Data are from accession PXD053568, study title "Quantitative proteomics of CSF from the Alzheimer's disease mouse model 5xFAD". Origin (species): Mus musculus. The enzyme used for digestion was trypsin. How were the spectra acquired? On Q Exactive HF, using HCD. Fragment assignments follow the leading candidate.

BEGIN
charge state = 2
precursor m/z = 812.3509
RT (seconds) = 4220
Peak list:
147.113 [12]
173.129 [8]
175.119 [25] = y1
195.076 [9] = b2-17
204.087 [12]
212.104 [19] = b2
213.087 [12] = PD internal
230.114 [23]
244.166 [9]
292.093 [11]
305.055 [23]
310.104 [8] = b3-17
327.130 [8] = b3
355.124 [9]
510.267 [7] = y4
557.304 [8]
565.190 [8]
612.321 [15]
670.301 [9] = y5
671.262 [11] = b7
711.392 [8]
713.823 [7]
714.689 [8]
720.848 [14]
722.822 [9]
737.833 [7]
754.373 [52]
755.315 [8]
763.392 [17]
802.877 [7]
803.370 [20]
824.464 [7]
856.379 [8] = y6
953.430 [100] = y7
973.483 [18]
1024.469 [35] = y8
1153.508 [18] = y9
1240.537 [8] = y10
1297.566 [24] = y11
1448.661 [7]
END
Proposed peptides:
1. NPDGSEAPWC(+57.02)FTSR (0.99)
Formula: C69H98N20O24S
Explained intensity: 48%
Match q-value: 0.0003
Protein match: Hepatocyte growth factor-like protein (Mst1, P26928)
Taxon: Mus musculus
Precursor neutral mass: 1622.687 Da